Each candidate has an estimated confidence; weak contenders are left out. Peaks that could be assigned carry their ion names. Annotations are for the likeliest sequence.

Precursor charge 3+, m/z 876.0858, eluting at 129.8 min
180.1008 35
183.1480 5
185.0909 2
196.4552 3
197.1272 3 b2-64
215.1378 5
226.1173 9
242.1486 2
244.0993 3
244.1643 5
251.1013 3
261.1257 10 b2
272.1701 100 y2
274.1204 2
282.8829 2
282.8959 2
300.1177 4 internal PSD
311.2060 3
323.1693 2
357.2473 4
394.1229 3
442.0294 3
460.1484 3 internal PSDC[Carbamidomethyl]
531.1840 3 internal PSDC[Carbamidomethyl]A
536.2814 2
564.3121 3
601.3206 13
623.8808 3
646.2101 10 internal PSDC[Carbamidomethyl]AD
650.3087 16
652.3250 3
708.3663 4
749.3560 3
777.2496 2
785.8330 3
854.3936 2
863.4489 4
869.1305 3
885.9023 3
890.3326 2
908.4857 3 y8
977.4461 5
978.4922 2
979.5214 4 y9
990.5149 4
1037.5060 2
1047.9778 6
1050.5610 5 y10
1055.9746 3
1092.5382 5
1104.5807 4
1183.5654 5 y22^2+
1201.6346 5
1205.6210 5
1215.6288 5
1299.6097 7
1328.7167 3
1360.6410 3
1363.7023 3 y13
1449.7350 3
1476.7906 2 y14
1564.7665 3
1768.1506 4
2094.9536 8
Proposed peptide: IM[Oxidation]PSDC[Carbamidomethyl]ADMLLNAQAATGHIIDPR
Reliability: fairly confident, 90%
PTMs: oxidation on M2 and carbamidomethylation on C6
Chemical formula: C109H180N32O37S3
Calculated monoisotopic mass: 2625.2349 Da
Precursor error: +0.2 ppm
Intensity explained: 39%
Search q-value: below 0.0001
Protein match: Desmoplakin b (LOC115591463, A0A671W225)
Location: 3716-3739
Taxon: Sparus aurata
Order not shown by the fragments: I1-M2, P3-L10, N12-Q14, T17-D22, P23-R24

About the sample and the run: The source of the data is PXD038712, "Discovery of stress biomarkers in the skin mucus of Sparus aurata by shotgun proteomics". Derived from Sparus aurata. Proteolysis was carried out with trypsin. MS used: Q Exactive.